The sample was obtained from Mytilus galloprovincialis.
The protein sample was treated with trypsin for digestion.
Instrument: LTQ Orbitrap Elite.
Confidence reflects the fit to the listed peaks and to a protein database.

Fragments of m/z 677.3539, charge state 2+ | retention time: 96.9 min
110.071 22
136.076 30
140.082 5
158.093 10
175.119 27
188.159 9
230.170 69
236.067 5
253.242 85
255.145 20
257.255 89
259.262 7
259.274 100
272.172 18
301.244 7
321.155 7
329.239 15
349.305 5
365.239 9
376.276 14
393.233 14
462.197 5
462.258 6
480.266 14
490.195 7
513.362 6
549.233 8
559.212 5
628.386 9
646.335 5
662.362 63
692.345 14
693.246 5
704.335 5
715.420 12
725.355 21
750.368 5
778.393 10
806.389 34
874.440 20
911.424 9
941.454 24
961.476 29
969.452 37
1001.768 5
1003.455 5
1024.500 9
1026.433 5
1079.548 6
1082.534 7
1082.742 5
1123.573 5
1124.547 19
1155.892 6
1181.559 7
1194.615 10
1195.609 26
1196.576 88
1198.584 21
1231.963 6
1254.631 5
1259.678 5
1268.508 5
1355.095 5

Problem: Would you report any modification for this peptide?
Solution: Yes. Mods: a TMT 6/10/11-plex tag on the N-terminus.

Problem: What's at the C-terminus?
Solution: Arginine, i.e. R.

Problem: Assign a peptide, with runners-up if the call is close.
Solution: (+229.16)-YSPDGGYIPR
Est. probability: 0.99

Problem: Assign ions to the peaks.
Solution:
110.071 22 ?
136.076 30 Y immonium
140.082 5 ?
158.093 10 y1-17
175.119 27 y1
188.159 9 ?
230.170 69 cleaved tag
236.067 5 ?
253.242 85 ?
255.145 20 y2-17
257.255 89 ?
259.262 7 ?
259.274 100 ?
272.172 18 y2
301.244 7 ?
321.155 7 ?
329.239 15 ?
349.305 5 ?
365.239 9 a1
376.276 14 ?
393.233 14 b1
462.197 5 ?
462.258 6 b2-18
480.266 14 b2
490.195 7 internal PDGGY
513.362 6 ?
549.233 8 ?
559.212 5 ?
628.386 9 ?
646.335 5 ?
662.362 63 y6
692.345 14 b4
693.246 5 ?
704.335 5 ?
715.420 12 ?
725.355 21 ?
750.368 5 ?
778.393 10 a6
806.389 34 b6
874.440 20 y8
911.424 9 ?
941.454 24 a7
961.476 29 y9
969.452 37 b7
1001.768 5 ?
1003.455 5 ?
1024.500 9 ?
1026.433 5 ?
1079.548 6 ?
1082.534 7 b8
1082.742 5 ?
1123.573 5 ?
1124.547 19 ?
1155.892 6 ?
1181.559 7 ?
1194.615 10 ?
1195.609 26 ?
1196.576 88 ?
1198.584 21 ?
1231.963 6 ?
1254.631 5 ?
1259.678 5 ?
1268.508 5 ?
1355.095 5 ?